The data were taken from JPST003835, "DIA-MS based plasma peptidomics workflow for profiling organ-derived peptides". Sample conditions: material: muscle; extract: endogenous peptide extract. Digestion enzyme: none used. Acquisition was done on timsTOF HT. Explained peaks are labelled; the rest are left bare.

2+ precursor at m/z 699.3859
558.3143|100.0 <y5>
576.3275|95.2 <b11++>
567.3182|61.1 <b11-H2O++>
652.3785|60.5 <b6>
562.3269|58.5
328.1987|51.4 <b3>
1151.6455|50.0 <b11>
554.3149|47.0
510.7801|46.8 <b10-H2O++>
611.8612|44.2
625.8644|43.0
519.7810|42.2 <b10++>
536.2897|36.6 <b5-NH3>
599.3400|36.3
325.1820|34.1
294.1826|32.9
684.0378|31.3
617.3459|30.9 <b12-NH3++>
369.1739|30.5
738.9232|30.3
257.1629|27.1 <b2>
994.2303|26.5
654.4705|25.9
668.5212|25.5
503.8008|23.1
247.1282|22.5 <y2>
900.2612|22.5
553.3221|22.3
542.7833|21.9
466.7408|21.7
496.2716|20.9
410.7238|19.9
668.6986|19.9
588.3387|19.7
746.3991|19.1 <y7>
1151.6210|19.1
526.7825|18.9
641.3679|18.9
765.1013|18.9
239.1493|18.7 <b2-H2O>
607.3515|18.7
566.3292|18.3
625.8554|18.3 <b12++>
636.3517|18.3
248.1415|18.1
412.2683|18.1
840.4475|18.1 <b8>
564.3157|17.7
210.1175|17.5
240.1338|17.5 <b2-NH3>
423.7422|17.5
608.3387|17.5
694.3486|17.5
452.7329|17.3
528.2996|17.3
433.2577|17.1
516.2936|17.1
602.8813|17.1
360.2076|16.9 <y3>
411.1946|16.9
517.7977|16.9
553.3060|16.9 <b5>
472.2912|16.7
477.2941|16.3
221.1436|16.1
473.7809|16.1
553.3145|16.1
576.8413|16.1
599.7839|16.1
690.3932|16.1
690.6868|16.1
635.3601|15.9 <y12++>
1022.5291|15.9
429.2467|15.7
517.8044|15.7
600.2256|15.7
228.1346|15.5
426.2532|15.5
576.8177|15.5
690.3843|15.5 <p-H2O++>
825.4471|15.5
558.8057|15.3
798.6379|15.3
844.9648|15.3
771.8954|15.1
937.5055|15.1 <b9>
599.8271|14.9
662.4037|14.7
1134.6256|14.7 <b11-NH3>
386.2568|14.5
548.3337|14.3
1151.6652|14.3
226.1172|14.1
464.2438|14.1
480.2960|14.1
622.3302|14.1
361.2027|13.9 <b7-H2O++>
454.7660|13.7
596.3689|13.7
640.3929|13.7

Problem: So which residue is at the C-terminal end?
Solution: E (glutamate).

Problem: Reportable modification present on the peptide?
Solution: No, none to report.

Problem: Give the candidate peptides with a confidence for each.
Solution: QKAPQVSTPTLVE
Posterior probability: 0.99

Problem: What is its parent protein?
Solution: Albumin (Alb, P07724), residues 437 to 449.

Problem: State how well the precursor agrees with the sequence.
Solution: Taking 699.3854 as the calculated m/z, the error equals +0.8 ppm.

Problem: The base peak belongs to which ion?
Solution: The peak at m/z 558.3143 comes from y5, that is, the last 5 residues (PTLVE), charge 1+.